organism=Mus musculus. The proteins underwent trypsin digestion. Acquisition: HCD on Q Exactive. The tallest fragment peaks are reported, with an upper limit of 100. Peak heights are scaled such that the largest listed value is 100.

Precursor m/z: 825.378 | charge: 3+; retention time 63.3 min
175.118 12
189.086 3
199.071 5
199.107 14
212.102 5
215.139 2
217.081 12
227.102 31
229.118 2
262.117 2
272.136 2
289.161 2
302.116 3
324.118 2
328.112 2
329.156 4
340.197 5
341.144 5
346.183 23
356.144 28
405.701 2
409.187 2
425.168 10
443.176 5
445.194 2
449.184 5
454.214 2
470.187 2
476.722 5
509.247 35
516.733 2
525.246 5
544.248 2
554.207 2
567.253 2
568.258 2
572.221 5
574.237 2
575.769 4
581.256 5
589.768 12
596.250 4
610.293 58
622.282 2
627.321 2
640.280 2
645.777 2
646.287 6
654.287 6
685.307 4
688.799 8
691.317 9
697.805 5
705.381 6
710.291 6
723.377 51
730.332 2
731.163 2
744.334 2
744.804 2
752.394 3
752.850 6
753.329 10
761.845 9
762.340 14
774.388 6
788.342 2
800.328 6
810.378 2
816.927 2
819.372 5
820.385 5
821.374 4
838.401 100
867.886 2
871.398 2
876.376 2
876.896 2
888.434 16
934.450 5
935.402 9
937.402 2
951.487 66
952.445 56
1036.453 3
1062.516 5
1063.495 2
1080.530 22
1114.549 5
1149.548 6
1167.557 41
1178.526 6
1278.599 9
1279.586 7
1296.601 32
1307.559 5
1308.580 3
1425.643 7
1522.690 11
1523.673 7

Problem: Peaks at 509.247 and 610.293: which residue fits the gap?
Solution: Gap 101.046: threonine (T), residue mass 101.048.

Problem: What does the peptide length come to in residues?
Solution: The peptide is 20 residues long.

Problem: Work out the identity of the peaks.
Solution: 175.118 y1, 189.086 internal ES-CO, 199.071 internal ES-H2O, 199.107 internal PE-CO, 212.102 internal NP, 215.139 internal LT, 217.081 internal ES, 227.102 internal PE, 229.118 internal LD, 262.117 internal FN, 272.136 y2-NH3, 289.161 y2, 302.116 internal PGM[+15.9949], 329.156 y3-NH3, 340.197 b2, 341.144 internal NPE, 346.183 y3, 356.144 internal PEE, 409.187 internal FFN, 443.176 internal PEES, 445.194 internal SELD, 449.184 internal PGM[+15.9949]F, 470.187 internal NPEE, 476.722 b7^2, 509.247 y4, 516.733 b8-NH3^2, 525.246 b8^2, 544.248 b4, 572.221 internal PEESE, 575.769 y10-NH3^2, 581.256 b9-NH3^2, 589.768 b9^2, 596.250 internal PGM[+15.9949]FF, 610.293 y5, 627.321 b5-CH4SO, 645.777 b10-NH3^2, 654.287 b10^2, 688.799 b11-H2O^2, 691.317 b5, 697.805 b11^2, 710.291 internal PGM[+15.9949]FFN, 723.377 y6, 752.850 y13-H2O^2, 753.329 b12-H2O^2, 761.845 y13^2, 762.340 y13^2 isotope, 774.388 b6-CH4SO, 819.372 prec-H2O^3, 820.385 b6-H2O, 821.374 b6-NH3, 838.401 b6, 876.376 b14^2, 888.434 b7-CH4SO, 934.450 y8-NH3, 935.402 b7-NH3, 951.487 y8, 952.445 b7, 1062.516 y9-H2O, 1063.495 y9-NH3, 1080.530 y9, 1149.548 y10-H2O, 1167.557 y10, 1178.526 b9, 1278.599 y11-H2O, 1279.586 y11-NH3, 1296.601 y11, 1307.559 b10, 1425.643 y12, 1522.690 y13

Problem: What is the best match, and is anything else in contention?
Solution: K[+114.0429]PGM[+15.9949]FFNPEESELDLTYGNR (prob. 99%)